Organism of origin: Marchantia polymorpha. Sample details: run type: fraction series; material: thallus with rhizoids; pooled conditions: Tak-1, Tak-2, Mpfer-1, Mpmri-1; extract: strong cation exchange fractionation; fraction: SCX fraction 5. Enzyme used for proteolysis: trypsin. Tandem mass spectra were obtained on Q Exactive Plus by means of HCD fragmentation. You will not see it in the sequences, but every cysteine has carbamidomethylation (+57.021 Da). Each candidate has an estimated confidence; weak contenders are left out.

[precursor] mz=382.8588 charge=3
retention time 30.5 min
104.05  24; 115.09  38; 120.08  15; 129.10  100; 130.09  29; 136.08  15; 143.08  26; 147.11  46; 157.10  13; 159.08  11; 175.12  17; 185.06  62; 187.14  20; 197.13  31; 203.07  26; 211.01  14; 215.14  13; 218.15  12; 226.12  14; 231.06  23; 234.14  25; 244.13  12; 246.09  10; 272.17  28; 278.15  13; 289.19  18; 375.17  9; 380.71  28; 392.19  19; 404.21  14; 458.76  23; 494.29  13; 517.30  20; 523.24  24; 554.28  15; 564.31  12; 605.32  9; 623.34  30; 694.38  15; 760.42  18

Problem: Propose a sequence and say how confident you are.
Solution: DDGVDKLDAAK 99%

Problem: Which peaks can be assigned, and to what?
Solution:
147.11  y1
218.15  y2
289.19  y3
404.21  y4
517.30  y5
760.42  y7
380.71  y7(2+)
458.76  y9(2+)
231.06  b2
129.10  y1-H2O
130.09  y1-NH3
203.07  a2

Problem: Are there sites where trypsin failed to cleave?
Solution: 1 (after K6).

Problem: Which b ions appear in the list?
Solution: b2.

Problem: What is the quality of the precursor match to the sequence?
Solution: Calculated m/z 382.8594 implies an error of -1.6 ppm.